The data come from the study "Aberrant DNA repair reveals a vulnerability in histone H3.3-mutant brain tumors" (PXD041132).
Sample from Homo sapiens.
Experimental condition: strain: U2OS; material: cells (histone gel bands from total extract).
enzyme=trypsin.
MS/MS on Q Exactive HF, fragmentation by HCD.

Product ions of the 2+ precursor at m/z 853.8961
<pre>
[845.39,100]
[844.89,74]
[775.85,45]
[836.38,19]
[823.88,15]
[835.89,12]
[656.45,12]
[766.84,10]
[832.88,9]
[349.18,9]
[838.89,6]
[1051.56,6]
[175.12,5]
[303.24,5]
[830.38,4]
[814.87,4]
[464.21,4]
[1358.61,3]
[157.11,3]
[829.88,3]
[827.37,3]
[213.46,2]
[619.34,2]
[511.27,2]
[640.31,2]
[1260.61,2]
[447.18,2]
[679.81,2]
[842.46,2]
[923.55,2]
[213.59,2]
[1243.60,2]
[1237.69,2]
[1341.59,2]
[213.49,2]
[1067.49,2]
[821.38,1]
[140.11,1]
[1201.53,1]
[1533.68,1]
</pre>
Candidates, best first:
1. RGPAEESSSWRDSSR (prob. 0.90)
Formula: C68H107N25O27 | Bonds covered: 6 of 14 | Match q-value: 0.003 | Protein: Eukaryotic translation initiation factor 3 subunit A (EIF3A, Q14152) | Observed mass: 1705.778 Da | Order not shown by the fragments: G2-E5, S7-R11
Fragment ions: 175.12 y1+; 349.18 y3+; 464.21 y4+; 1067.49 y9+; 775.85 y14++; 511.27 b5+; 640.31 b6+; 1243.60 b11+; 1358.61 b12+; 679.81 b12++; 766.84 b14++; 157.11 y1-H2O+; 447.18 y4-NH3+; 1533.68 y14-NH3+; 1341.59 b12-NH3+; 844.89 p-H2O++; 845.39 p-NH3++